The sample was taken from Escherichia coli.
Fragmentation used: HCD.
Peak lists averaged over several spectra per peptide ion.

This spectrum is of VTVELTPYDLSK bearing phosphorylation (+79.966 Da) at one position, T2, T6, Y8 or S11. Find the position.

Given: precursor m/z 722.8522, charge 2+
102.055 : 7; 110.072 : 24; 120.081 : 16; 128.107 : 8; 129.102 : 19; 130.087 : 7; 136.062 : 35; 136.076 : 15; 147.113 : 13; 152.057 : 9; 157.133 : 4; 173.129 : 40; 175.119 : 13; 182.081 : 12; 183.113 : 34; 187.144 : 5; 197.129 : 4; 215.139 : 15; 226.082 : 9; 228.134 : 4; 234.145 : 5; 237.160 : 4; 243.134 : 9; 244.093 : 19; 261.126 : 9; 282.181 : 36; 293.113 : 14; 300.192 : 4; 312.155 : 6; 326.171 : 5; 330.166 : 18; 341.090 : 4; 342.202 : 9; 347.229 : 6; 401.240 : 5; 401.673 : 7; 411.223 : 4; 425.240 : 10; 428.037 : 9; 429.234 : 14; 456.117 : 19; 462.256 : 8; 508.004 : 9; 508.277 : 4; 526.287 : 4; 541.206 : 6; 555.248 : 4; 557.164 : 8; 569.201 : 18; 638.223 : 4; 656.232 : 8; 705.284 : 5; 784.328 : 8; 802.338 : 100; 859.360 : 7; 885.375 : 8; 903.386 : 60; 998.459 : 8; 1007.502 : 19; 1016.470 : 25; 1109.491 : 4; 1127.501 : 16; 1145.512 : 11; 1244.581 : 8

VTVELTPY[+79.9663]DLSK, with Y8 as the site. Y8, not T6, is consistent with y6++ at 401.673, y5+ at 705.284 and y6+ at 802.338. The observation of y2+ at 234.145, y3+ at 347.229 and y4+ at 462.256 is consistent with Y8 and inconsistent with S11. It is Y8, and not T2, that fits y6+ at 802.338, y7+ at 903.386 and y8+ at 1016.470.

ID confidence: near certain
Fragment annotation: 802.338 -> y6+; 903.386 -> y7+; 173.129 -> a2+; 282.181 -> b3-H2O+; 183.113 -> b2-H2O+; 1016.470 -> y8+; 129.102 -> y1-H2O+; 456.117 -> internal PY[+79.9663]D; 569.201 -> internal PY[+79.9663]DL; 330.166 -> internal TVE; 1127.501 -> y9-H2O+; 215.139 -> internal LT; 136.076 -> Imm-Y; 429.234 -> b4+; 147.113 -> y1+; 1145.512 -> y9+; 342.202 -> internal VEL; 243.134 -> internal EL; 1244.581 -> y10+; 998.459 -> y8-H2O+; 885.375 -> y7-H2O+; 656.232 -> internal PY[+79.9663]DLS; 784.328 -> y6-H2O+; 557.164 -> internal TPY[+79.9663]D; 462.256 -> y4+; 401.673 -> y6++; 102.055 -> Imm-E; 130.087 -> y1-NH3+; 347.229 -> y3+; 312.155 -> internal TVE-H2O; 187.144 -> internal LT-CO; 401.240 -> a4+; 234.145 -> y2+; 705.284 -> y5+; 300.192 -> b3+; 341.090 -> internal PY[+79.9663]; 411.223 -> b4-H2O+; 197.129 -> internal LT-H2O